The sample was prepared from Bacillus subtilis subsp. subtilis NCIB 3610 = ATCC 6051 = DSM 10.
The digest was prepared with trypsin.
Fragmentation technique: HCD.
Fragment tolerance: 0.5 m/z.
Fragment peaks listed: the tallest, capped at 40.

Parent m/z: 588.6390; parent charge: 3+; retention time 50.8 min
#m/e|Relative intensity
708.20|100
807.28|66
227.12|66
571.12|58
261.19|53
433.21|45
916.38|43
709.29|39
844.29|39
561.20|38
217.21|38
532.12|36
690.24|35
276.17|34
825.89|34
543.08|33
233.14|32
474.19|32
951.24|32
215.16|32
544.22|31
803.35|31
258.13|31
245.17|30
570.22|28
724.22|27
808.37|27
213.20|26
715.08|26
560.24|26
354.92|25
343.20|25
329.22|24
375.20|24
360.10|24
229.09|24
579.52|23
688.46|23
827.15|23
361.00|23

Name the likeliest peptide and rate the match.
#1 IMDNLQEIVFQTNAK	0.99

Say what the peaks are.
217.21 [y4^2 or a2]; 245.17 [b2]; 354.92 [y6^2]; 360.10 [b3]; 433.21 [y4]; 474.19 [b4]; 561.20 [y5]; 570.22 [b5-NH3]; 708.20 [y6]; 709.29 [y6 iso1]; 715.08 [b6]; 807.28 [y7]; 808.37 [y7 iso1]; 825.89 [y14^2]; 844.29 [b7]

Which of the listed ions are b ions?
b2, b3, b4, b6 and b7.

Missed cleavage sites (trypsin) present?
The peptide contains none.

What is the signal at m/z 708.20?
You are looking at y6 at m/z 708.20, which corresponds to the last 6 residues (FQTNAK), charge 1+.

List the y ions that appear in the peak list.
y4, y5, y6, y7 and y14.